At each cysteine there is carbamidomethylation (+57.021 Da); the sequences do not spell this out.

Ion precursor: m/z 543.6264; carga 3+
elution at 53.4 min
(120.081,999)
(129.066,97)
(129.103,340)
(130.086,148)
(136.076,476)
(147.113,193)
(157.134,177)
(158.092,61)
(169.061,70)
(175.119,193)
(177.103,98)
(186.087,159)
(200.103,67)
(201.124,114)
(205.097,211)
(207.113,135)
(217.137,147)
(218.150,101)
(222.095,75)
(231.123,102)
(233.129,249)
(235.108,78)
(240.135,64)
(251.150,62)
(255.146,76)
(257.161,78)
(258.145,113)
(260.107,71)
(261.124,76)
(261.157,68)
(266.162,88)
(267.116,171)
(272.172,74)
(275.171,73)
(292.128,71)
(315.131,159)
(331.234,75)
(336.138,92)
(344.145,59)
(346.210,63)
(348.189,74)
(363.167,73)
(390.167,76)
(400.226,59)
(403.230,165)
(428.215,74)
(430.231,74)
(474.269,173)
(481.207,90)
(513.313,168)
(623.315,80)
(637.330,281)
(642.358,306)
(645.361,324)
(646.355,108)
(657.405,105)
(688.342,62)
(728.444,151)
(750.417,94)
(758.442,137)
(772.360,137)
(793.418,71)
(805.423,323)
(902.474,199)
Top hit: KHLDDYVIGQELAK, probability 0.99
Modifications: none | Explained intensity: 23% | Cleavages seen: 7 of 13 | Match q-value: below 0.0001 | From protein: ATP-dependent Clp protease ATP-binding subunit ClpX (clpX, B4EU54) | Taxon: Proteus mirabilis | Neutral mass: 1627.857 Da | Order not fixed by the main ion series: K1-H2, L3-Y6, G9-E11
Fragment matches: y1-H2O (129.103), y1-NH3 (130.086), imm Y (136.076), y1 (147.113), y2-NH3 (201.124), y2 (218.150), b2 (266.162), y3 (331.234), y6 (645.361), y7 (758.442), b6 (772.360)
Apparently also in the isolation window: FGMIYAGAQK, 2+, precursor 543.28. Ions: b2 (205.097), y2 (275.171), b3 (336.138), y3 (346.210), y4 (403.230), y5 (474.269), y6 (637.330), y7 (750.417)

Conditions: Species listed for the study: Candida albicans and Proteus mirabilis HI4320. Conditions of this sample: strain: HI4320; medium: KBM cell culture medium; treatment: none (unconditioned medium); time: 5 h. Protein cleavage by trypsin. Mass spectrometer used: Q Exactive HF.